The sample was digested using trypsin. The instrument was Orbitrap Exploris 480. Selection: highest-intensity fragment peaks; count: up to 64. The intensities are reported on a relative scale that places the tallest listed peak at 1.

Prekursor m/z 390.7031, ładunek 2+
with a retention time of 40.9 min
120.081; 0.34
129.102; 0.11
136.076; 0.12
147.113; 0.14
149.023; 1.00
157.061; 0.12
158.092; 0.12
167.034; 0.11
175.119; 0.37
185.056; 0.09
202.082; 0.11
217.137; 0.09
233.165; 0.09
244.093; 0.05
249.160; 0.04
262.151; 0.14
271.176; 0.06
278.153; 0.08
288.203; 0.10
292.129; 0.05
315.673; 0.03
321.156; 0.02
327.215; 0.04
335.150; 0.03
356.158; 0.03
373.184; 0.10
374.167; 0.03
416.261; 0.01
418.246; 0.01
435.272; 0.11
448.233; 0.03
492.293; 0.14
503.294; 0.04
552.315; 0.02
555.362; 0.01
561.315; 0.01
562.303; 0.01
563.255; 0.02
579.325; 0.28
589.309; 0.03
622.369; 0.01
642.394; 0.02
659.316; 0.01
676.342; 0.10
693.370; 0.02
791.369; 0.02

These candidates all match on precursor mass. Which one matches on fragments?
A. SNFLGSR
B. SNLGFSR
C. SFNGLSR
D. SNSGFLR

Choose D, SNSGFLR.

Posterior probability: 0.99
Identified fragments: y1 at 175.119; y2 at 288.203; y3 at 435.272; y4 at 492.293; y5 at 579.325; y6 at 693.370; b2 at 202.082; y1-NH3 at 158.092; y2-NH3 at 271.176; y3-NH3 at 418.246; y5-H2O at 561.315; y5-NH3 at 562.303; y6-NH3 at 676.342; b2-NH3 at 185.056; internal SGF at 292.129; imm F at 120.081